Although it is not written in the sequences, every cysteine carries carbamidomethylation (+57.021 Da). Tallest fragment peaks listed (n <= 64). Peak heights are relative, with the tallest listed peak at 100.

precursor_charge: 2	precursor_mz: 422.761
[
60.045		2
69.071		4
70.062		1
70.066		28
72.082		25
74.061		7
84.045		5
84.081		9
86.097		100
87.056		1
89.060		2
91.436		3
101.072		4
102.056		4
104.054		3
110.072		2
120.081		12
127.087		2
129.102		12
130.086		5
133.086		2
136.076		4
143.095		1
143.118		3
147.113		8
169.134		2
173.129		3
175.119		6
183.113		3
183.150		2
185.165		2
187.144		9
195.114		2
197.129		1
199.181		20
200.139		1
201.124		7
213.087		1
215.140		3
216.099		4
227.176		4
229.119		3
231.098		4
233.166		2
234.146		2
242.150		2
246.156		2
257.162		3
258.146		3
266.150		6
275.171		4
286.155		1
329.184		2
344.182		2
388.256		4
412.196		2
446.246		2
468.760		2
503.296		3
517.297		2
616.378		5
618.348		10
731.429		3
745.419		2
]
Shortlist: {"LLTELQK": "very likely"}
Modifications: none; Chemical formula: C38H69N9O12; Share of listed intensity explained: 59%; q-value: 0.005; Protein match: Kinectin (Ktn1, Q61595); Location: 1209-1215
Peak labels: y1 = 147.113, y2 = 275.171, y3 = 388.256, y4 = 517.297, y5 = 618.348, y6 = 731.429, b2 = 227.176, y1-H2O = 129.102, y1-NH3 = 130.086, y2-H2O = 257.162, y2-NH3 = 258.146, a2 = 199.181, internal LT-CO = 187.144, internal LT-H2O = 197.129, internal TE-H2O = 213.087, internal LT = 215.140, internal TE = 231.098, internal LQ = 242.150, internal LTE = 344.182, T immonium = 74.061, E-H2O immonium = 84.045, K-NH3 immonium = 84.081, L/I immonium = 86.097, Q immonium = 101.072, E immonium = 102.056

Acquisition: The sample material stems from Mus musculus. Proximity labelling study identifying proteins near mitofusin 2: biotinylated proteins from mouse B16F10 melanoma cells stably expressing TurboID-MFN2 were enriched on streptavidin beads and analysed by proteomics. The sample: strain: B16F10; material: cells; genotype: stable expression of TurboID-MFN2; extract: streptavidin pull-down of biotinylated proteins. Cleaved with trypsin. Setup: Q Exactive, HCD.